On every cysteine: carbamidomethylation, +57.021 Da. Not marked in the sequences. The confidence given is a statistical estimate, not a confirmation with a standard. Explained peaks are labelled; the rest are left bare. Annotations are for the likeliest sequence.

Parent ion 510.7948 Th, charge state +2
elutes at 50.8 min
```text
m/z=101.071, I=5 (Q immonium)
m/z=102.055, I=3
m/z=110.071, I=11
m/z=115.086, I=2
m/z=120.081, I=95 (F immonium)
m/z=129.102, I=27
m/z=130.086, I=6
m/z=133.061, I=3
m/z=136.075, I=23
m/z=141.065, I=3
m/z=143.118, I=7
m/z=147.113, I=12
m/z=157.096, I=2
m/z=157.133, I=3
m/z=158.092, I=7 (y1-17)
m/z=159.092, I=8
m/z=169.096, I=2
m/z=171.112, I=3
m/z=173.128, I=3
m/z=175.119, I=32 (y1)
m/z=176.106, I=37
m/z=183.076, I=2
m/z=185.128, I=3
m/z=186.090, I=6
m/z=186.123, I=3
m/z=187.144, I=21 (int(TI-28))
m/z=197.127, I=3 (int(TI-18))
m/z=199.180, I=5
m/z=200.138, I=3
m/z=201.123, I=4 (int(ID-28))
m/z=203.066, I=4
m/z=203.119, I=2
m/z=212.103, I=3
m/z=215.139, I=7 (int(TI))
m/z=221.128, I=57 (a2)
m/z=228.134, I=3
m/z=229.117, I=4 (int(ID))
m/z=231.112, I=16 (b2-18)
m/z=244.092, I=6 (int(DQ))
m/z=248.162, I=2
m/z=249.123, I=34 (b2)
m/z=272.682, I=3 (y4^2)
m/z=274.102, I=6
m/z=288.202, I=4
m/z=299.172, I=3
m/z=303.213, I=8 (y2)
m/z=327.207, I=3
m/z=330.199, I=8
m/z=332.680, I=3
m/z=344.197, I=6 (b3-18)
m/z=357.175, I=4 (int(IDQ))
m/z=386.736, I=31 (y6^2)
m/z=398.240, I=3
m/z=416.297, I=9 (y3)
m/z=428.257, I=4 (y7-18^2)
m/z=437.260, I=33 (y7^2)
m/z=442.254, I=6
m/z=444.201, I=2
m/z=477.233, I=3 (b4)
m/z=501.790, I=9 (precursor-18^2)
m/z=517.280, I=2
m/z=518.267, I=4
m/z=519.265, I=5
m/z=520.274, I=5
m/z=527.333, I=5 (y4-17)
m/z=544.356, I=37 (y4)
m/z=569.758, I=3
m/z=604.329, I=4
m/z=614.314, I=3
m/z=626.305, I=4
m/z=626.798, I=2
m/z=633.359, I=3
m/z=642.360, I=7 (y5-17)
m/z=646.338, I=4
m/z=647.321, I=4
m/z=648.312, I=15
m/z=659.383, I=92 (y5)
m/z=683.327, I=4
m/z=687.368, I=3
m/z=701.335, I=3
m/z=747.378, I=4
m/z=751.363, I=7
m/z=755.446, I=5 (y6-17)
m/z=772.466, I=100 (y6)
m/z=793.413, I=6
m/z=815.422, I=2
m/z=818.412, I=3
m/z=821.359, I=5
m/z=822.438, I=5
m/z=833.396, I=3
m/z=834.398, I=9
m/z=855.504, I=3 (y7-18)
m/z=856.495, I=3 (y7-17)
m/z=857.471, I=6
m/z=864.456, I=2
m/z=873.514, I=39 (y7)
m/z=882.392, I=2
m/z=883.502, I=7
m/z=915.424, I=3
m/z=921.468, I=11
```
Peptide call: FTIDQLKR
Reliability: 0.99
Mods: none
Chemical formula: C46H77N13O13
Cleavages seen: 7 of 7

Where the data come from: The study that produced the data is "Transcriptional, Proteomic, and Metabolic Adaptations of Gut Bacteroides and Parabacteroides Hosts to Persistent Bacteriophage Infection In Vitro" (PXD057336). The digesting enzyme was trypsin. Instrument: Orbitrap Exploris 480; fragmentation: HCD.